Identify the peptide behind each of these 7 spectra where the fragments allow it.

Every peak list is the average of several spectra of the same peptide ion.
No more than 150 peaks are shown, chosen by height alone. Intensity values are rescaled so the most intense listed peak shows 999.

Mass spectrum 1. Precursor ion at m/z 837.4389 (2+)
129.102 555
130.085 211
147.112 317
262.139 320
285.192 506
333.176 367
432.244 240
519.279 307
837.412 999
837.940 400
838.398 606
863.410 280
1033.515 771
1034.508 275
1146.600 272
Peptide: KK(fo)NELGLSQESVADK - tentative, 50% or (fo)-KKNELGLSQESVADK - tentative, 45%
Positional isomers that this scan does not fully resolve.
Fragment assignments (first sequence): 129.102: y1-H2O, 130.085: y1-NH3, 147.112: y1, 262.139: y2, 285.192: b2, 333.176: y3, 432.244: y4, 519.279: y5, 863.410: y8, 1033.515: y10, 1034.508: y10 iso1, 1146.600: y11

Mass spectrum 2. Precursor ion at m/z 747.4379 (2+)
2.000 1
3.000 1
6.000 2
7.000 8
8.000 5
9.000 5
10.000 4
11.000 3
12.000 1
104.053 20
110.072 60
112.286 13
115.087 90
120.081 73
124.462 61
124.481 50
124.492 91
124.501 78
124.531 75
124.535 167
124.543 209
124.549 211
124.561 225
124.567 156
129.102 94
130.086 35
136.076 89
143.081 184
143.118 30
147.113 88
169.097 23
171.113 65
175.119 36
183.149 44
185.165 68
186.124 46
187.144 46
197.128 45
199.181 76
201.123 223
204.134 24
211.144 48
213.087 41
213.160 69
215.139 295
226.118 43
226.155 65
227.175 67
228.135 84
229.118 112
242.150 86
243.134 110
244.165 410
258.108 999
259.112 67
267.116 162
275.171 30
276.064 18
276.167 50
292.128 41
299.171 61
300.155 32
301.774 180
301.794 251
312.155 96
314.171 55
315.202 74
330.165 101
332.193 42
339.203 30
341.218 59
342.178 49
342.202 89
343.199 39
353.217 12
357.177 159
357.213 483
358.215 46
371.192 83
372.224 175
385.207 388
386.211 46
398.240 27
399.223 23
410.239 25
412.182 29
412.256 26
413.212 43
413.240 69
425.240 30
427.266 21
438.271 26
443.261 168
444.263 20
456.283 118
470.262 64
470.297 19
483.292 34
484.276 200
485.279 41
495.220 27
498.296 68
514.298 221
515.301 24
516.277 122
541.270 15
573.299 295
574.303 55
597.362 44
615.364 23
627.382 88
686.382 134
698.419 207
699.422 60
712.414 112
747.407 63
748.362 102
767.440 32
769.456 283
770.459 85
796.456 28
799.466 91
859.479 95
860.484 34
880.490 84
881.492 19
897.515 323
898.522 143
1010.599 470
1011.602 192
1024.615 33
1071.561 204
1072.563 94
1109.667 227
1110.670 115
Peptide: AADI(me)VLQAAIAAGAPK - firm, 99%
Fragment assignments: 115.087: a2, 129.102: y1-H2O, 130.086: y1-NH3, 143.081: b2, 147.113: y1, 226.118: internal-GAP, 226.155: y2-H2O, 244.165: y2, 258.108: b3, 259.112: b3 iso1, 314.171: internal-ADI(me), 315.202: y3, 341.218: internal-VLQ, 342.202: internal-DI(me)V, 357.213: a4, 358.215: a4 iso1, 372.224: y4, 385.207: b4, 386.211: b4 iso1, 412.256: internal-VLQA, 413.240: internal-ADI(me)V, 443.261: y5, 444.263: y5 iso1, 456.283: a5, 484.276: b5, 485.279: b5 iso1, 514.298: y6, 515.301: y6 iso1, 597.362: b6, 627.382: y7, 698.419: y8, 699.422: y8 iso1, 769.456: y9, 770.459: y9 iso1, 796.456: b8, 880.490: y10-NH3, 881.492: y10-NH3 iso1, 897.515: y10, 898.522: y10 iso1, 1010.599: y11, 1011.602: y11 iso1, 1109.667: y12, 1110.670: y12 iso1

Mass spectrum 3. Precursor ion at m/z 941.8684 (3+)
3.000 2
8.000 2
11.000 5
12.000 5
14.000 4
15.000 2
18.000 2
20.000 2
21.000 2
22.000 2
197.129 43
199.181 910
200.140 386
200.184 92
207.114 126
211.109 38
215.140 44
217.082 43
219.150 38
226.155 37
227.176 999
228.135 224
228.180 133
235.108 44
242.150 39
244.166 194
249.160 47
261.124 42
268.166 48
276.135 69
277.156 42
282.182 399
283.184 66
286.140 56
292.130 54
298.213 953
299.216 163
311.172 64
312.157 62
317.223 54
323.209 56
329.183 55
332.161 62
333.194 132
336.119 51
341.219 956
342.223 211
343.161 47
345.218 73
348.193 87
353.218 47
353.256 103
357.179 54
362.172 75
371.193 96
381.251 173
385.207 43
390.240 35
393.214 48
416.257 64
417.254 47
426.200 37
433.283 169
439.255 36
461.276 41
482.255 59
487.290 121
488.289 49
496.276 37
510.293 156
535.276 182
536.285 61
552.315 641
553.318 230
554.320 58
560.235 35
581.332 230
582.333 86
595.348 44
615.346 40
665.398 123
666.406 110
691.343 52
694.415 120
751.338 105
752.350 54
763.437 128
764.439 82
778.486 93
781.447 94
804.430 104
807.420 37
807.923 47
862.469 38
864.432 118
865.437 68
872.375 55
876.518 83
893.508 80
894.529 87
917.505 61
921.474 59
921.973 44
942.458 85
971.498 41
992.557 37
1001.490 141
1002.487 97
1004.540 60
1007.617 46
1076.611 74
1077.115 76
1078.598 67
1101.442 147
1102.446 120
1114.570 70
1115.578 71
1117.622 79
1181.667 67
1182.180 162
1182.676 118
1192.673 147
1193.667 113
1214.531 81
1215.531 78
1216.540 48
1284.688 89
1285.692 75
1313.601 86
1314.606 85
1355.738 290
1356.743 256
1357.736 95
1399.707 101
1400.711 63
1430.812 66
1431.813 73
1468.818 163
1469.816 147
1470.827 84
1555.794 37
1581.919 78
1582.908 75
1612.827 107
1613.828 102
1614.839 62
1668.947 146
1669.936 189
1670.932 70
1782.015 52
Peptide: LIAYPIAVEALSLIYNK(cm)DLLPNPPK - firm, 99%
Fragment assignments: 199.181: a2, 200.184: a2 iso1, 207.114: internal-AY-CO, 226.155: y2-H2O, 227.176: b2, 228.135: y4²⁺, 228.180: b2 iso1, 235.108: internal-AY, 244.166: y2, 249.160: internal-IY-CO, 261.124: internal-YP, 277.156: internal-IY, 282.182: internal-PIA, 283.184: internal-PIA iso1, 298.213: b3, 299.216: b3 iso1, 323.209: y3-H2O, 332.161: internal-AYP, 341.219: y3, 342.223: y3 iso1, 348.193: internal-IAY, 371.193: internal-AVEA, 381.251: internal-PIAV, 390.240: internal-LIY, 433.283: a4, 439.255: internal-DLLP, 461.276: b4, 510.293: internal-PIAVE, 552.315: y5, 553.318: y5 iso1, 554.320: y5 iso2, 581.332: internal-PIAVEA, 582.333: internal-PIAVEA iso1, 665.398: y6, 778.486: y7, 893.508: y8, 1182.180: y21²⁺, 1182.676: y21²⁺ iso1, 1669.936: y14, 1670.932: y14 iso1

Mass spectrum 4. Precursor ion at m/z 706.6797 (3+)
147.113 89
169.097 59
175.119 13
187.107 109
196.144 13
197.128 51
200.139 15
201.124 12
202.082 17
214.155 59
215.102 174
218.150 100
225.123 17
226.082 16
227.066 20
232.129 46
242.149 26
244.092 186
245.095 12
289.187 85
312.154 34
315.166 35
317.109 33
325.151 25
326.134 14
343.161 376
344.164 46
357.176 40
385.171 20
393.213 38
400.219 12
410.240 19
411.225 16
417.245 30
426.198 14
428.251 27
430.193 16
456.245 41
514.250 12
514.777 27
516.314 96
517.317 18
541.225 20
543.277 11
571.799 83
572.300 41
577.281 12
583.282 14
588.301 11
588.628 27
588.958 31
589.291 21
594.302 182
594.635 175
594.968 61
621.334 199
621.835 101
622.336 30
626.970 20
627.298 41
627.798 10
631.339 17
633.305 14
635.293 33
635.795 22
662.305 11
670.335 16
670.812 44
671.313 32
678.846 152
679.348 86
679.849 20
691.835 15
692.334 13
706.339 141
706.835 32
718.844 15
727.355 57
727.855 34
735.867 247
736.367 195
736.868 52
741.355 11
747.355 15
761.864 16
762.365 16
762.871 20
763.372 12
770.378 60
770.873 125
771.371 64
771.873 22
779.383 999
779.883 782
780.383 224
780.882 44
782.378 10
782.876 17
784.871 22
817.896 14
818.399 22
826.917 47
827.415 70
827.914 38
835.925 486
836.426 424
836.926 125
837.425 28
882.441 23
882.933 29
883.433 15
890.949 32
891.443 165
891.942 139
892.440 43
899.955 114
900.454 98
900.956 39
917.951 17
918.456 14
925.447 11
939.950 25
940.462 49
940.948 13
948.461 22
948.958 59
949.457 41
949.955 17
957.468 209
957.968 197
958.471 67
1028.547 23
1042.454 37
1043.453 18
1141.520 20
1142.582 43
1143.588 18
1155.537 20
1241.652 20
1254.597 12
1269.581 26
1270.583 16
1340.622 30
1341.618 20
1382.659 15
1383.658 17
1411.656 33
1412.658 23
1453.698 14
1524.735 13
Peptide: VDQLSNDVNAM(cam)RSDVQAAK - good, 90% or VDQLSND(cam)VNAMRSDVQAAK - speculative, 5%
Positional isomers that this scan does not fully resolve.
Fragment assignments (first sequence): 147.113: y1, 187.107: a2, 200.139: y2-H2O, 201.124: y2-NH3, 215.102: b2, 218.150: y2, 289.187: y3, 315.166: a3, 317.109: internal-SND, 325.151: b3-H2O, 326.134: b3-NH3, 343.161: b3, 344.164: b3 iso1, 357.176: internal-DQL, 400.219: y4-NH3, 417.245: y4, 428.251: a4, 430.193: internal-LSND, 456.245: b4, 516.314: y5, 517.317: y5 iso1, 543.277: b5, 631.339: y6, 1382.659: b12-H2O, 1383.658: b12-H2O iso1

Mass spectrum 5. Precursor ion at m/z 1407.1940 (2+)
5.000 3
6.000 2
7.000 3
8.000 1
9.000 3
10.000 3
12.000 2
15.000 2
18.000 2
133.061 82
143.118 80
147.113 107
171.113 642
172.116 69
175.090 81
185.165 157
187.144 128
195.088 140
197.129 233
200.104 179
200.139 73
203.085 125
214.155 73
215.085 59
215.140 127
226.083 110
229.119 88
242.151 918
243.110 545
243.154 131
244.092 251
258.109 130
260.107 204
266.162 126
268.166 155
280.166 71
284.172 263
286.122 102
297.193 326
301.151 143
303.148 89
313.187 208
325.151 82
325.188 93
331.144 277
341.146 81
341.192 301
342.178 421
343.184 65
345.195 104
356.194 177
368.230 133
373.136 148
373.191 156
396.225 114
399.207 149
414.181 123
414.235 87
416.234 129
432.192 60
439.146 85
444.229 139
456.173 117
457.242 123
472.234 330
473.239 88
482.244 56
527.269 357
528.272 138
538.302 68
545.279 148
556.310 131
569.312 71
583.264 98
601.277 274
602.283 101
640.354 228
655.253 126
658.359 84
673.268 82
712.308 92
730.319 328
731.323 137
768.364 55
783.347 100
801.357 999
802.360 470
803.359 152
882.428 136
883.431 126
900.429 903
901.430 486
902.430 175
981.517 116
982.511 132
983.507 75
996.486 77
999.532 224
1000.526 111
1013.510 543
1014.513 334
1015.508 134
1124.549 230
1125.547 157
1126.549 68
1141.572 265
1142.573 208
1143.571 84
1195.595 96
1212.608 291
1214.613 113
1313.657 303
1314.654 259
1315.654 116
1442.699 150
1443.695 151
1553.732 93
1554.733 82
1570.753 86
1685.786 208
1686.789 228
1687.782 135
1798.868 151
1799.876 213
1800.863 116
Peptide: LGAM(ox)ATINQVIDQETAQLVAEEMGHK - firm, 98%
Fragment assignments: 143.118: a2, 147.113: y1, 171.113: b2, 172.116: b2 iso1, 187.144: internal-TI-CO, 195.088: internal-GH, 197.129: internal-TI-H2O, 200.104: internal-AQ, 214.155: a3, 215.140: internal-TI, 229.119: internal-ID, 242.151: b3, 243.110: internal-NQ, 243.154: b3 iso1, 244.092: internal-DQ, 258.109: internal-QE, 266.162: y2-H2O, 284.172: y2, 301.151: internal-TAQ, 313.187: internal-AQL, 325.188: b4-CH4SO, 341.192: y3, 342.178: internal-NQV, 343.184: internal-NQV iso1, 356.194: internal-INQ, 373.136: internal-DQE, 396.225: b5-CH4SO, 414.235: internal-TAQL, 457.242: internal-TINQ, 472.234: y4, 473.239: y4 iso1, 583.264: y5-H2O, 601.277: y5, 602.283: y5 iso1, 712.308: y6-H2O, 730.319: y6, 731.323: y6 iso1, 783.347: y7-H2O, 801.357: y7, 802.360: y7 iso1, 803.359: y7 iso2, 900.429: y8, 901.430: y8 iso1, 902.430: y8 iso2, 996.486: y9-NH3, 1013.510: y9, 1014.513: y9 iso1, 1015.508: y9 iso2, 1124.549: y10-NH3, 1125.547: y10-NH3 iso1, 1126.549: y10-NH3 iso2, 1141.572: y10, 1142.573: y10 iso1, 1143.571: y10 iso2, 1212.608: y11, 1313.657: y12, 1314.654: y12 iso1, 1315.654: y12 iso2, 1442.699: y13, 1443.695: y13 iso1, 1553.732: y14-NH3, 1554.733: y14-NH3 iso1, 1570.753: y14, 1685.786: y15, 1686.789: y15 iso1, 1687.782: y15 iso2, 1798.868: y16, 1799.876: y16 iso1, 1800.863: y16 iso2

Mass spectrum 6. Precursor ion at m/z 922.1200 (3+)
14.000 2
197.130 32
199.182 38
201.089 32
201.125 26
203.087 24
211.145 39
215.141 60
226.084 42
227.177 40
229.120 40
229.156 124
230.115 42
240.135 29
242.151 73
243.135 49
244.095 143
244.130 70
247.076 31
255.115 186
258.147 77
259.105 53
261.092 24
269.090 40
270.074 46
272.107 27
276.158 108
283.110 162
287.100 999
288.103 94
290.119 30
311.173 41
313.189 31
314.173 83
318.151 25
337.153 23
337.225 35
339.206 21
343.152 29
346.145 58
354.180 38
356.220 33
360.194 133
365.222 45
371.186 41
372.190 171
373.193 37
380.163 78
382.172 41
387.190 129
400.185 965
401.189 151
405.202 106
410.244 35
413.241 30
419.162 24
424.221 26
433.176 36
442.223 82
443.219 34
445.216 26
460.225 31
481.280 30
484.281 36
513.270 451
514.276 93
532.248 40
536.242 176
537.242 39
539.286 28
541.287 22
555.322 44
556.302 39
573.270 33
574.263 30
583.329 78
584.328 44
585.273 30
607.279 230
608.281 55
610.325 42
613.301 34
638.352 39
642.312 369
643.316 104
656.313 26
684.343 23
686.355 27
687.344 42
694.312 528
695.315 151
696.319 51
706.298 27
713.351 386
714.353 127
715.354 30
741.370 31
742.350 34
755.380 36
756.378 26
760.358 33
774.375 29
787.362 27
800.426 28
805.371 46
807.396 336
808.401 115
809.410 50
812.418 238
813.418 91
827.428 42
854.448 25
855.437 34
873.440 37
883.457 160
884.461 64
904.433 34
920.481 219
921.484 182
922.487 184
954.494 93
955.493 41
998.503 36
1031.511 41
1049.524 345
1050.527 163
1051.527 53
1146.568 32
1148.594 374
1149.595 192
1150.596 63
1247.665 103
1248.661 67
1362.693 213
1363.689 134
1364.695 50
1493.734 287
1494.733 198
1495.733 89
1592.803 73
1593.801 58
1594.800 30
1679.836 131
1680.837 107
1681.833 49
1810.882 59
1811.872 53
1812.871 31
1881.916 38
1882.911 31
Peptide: (carb)-DQIIEAVAAMSVMDVVELISAMEEK - firm, 99%
Fragment assignments: 199.182: internal-II-CO, 201.089: internal-EA, 201.125: internal-IS, 203.087: internal-AM, 215.141: internal-IE-CO, 227.177: internal-II, 229.120: internal-VE, 242.151: internal-QI, 243.135: internal-IE, 247.076: internal-MD, 258.147: y2-H2O, 259.105: a2, 261.092: internal-ME, 269.090: b2-H2O, 270.074: b2-NH3, 272.107: internal-AMS-H2O, 276.158: y2, 287.100: b2, 288.103: b2 iso1, 290.119: internal-AMS, 313.189: internal-AVAA, 314.173: internal-IEA, 318.151: internal-MSV, 346.145: internal-VMD, 356.220: internal-IIE, 372.190: a3, 373.193: internal-VAAM, 382.172: b3-H2O, 387.190: y3-H2O, 400.185: b3, 401.189: b3 iso1, 405.202: y3, 413.241: internal-IEAV, 419.162: internal-SAME, 433.176: internal-SVMD, 443.219: internal-DVVE, 445.216: internal-VMDV, 484.281: internal-QIIE, 513.270: b4, 514.276: b4 iso1, 536.242: y4, 537.242: y4 iso1, 607.279: y5, 608.281: y5 iso1, 642.312: b5, 643.316: b5 iso1, 694.312: y6, 695.315: y6 iso1, 696.319: y6 iso2, 713.351: b6, 714.353: b6 iso1, 715.354: b6 iso2, 807.396: y7, 808.401: y7 iso1, 809.410: y7 iso2, 812.418: b7, 813.418: b7 iso1, 883.457: b8, 884.461: b8 iso1, 920.481: y8, 921.484: y8 iso1, 922.487: y8 iso2, 954.494: b9, 955.493: b9 iso1, 1031.511: y9-H2O, 1049.524: y9, 1050.527: y9 iso1, 1051.527: y9 iso2, 1148.594: y10, 1149.595: y10 iso1, 1150.596: y10 iso2, 1247.665: y11, 1248.661: y11 iso1, 1362.693: y12, 1363.689: y12 iso1, 1364.695: y12 iso2, 1493.734: y13, 1494.733: y13 iso1, 1495.733: y13 iso2, 1592.803: y14, 1593.801: y14 iso1, 1594.800: y14 iso2, 1679.836: y15, 1680.837: y15 iso1, 1681.833: y15 iso2, 1810.882: y16, 1811.872: y16 iso1, 1812.871: y16 iso2, 1881.916: y17, 1882.911: y17 iso1

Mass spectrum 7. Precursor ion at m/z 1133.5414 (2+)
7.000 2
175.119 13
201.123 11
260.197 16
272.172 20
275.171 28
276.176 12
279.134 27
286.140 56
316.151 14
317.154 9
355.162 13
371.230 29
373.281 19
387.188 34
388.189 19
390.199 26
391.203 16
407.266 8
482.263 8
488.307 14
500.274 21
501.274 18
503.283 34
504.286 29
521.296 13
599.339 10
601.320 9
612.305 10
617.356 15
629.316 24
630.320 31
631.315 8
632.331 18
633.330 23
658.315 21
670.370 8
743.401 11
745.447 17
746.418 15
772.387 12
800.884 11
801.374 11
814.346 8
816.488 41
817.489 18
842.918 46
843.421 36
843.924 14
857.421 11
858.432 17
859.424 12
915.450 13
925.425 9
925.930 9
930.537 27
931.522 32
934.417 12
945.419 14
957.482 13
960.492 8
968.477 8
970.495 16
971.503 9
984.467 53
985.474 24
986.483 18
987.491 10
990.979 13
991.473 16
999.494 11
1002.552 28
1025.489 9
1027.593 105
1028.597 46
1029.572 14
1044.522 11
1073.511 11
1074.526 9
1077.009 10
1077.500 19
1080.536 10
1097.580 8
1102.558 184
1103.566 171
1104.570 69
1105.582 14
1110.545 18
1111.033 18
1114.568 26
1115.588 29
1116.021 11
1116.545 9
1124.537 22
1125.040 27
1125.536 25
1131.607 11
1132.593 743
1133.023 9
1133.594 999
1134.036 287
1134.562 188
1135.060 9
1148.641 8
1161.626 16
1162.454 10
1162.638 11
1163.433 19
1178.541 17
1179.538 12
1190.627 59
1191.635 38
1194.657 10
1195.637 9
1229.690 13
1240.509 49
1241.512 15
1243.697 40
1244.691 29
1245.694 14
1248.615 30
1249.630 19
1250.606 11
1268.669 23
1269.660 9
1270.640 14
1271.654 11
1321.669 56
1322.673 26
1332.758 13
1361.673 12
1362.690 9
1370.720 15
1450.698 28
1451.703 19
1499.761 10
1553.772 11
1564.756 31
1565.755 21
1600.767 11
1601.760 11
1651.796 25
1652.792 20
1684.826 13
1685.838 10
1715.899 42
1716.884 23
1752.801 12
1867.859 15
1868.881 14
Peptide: IGDIS(fo)TSNEMSTADAKEDLIK - fair, 80% or IGDIST(fo)SNEMSTADAKEDLIK - speculative, 15% or IGDISTS(fo)NEMSTADAKEDLIK - speculative, 5%
Positional isomers that this scan does not fully resolve.
Fragment assignments (first sequence): 260.197: y2, 286.140: b3, 373.281: y3, 488.307: y4, 599.339: y5-H2O, 617.356: y5, 745.447: y6, 816.488: y7, 817.489: y7 iso1, 925.425: y17-H2O²⁺, 925.930: y17-H2O²⁺ iso1, 931.522: y8, 945.419: b9, 990.979: y18²⁺, 991.473: y18²⁺ iso1, 1002.552: y9, 1077.009: y20²⁺, 1077.500: y20²⁺ iso1, 1124.537: p-H2O²⁺, 1125.040: p-H2O²⁺ iso1, 1125.536: p-H2O²⁺ iso2, 1190.627: y11, 1191.635: y11 iso1, 1321.669: y12, 1322.673: y12 iso1, 1450.698: y13, 1451.703: y13 iso1, 1564.756: y14, 1565.755: y14 iso1, 1651.796: y15, 1652.792: y15 iso1, 1867.859: y17, 1868.881: y17 iso1

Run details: The sample comes from Escherichia coli. Precursor fragmentation: HCD.